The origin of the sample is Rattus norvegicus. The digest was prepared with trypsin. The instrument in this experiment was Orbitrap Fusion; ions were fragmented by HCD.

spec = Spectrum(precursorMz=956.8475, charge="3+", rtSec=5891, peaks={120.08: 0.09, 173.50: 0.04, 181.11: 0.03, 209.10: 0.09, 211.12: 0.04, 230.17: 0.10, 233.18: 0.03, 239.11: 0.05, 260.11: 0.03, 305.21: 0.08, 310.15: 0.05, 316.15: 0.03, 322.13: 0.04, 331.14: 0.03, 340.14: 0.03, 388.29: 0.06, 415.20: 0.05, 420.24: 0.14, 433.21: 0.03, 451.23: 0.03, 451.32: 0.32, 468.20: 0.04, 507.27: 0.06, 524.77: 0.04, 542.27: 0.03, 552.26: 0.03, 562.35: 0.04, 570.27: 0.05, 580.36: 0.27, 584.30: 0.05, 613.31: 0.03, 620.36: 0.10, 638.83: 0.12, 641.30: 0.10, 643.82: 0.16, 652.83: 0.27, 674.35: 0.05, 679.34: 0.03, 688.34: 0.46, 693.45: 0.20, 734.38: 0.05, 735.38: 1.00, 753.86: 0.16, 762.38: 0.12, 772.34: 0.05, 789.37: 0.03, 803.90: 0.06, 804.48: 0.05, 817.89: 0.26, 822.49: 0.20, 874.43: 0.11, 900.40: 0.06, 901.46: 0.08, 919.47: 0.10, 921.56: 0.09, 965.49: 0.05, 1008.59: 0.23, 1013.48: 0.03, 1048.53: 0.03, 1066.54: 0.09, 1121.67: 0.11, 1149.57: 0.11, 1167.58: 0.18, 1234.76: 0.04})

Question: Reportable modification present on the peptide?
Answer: Yes. To be listed: a TMTpro tag on the N-terminus and a TMTpro tag on K20.

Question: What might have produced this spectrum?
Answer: [TMTpro]-DSLDPSFTHAMQLLSVEIEK[TMTpro]
Probability: 99%

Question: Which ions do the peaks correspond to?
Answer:
imm F 120.08
internal HA-CO 181.11
internal HA 209.10
internal TH-CO 211.12
internal TH 239.11
internal MQ 260.11
intact tag 305.21
internal THA 310.15
internal SLD 316.15
internal AMQ 331.14
internal HAM 340.14
b1 420.24
internal PSFT 433.21
y1 451.32
internal HAMQ 468.20
b2 507.27
y2-H2O 562.35
internal PSFTH 570.27
y2 580.36
b3 620.36
internal PSFTHA 641.30
b9-H2O²⁺ 643.82
b9²⁺ 652.83
b10-H2O²⁺ 679.34
b10²⁺ 688.34
y3 693.45
b4 735.38
b11²⁺ 753.86
y4-H2O 804.48
b12²⁺ 817.89
y4 822.49
b13²⁺ 874.43
b6-H2O 901.46
b6 919.47
y5 921.56
b15-H2O²⁺ 965.49
y6 1008.59
b7-H2O 1048.53
b7 1066.54
y7 1121.67
b8-H2O 1149.57
b8 1167.58
y8 1234.76